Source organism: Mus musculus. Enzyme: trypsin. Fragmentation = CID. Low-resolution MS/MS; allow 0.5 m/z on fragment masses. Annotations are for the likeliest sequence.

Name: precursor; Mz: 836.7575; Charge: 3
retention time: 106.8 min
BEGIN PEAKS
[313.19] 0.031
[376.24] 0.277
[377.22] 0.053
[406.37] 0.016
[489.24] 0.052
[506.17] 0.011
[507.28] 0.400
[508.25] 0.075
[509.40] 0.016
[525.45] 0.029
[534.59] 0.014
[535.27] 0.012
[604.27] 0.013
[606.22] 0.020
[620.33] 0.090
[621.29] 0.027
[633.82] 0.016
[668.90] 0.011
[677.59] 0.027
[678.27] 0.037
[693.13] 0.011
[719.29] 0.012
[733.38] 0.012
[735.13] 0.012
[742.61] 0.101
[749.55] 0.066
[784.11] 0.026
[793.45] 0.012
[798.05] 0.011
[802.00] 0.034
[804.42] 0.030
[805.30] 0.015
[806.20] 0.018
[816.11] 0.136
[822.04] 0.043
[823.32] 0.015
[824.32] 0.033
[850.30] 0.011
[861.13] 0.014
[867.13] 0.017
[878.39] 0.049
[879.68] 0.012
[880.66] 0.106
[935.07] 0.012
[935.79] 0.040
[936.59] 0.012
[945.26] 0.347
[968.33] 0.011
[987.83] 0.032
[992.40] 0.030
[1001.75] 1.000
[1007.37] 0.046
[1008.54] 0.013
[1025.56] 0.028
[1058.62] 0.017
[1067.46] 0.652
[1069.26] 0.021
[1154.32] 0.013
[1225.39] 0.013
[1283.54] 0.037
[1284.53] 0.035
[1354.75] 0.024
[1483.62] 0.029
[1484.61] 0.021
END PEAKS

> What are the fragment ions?
376.24 (y1); 377.22 (y1 iso1); 507.28 (y2); 508.25 (y2 iso1); 525.45 (b9-H2O²⁺); 620.33 (y3); 621.29 (y3 iso1); 742.61 (b13²⁺); 816.11 (b14²⁺); 878.39 (y5); 880.66 (b15²⁺); 935.79 (b16-H2O²⁺); 945.26 (b16²⁺); 992.40 (b17-H2O²⁺); 1001.75 (b17²⁺); 1025.56 (y6); 1067.46 (b9 or b18²⁺); 1283.54 (b11); 1284.53 (b11 iso1); 1483.62 (b13); 1484.61 (b13 iso1)

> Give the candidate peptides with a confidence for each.
(tmt)-DSGPPPSTVSEAEFEEIMK(tmt)
Reliability: secure, 99%
Not ruled out: -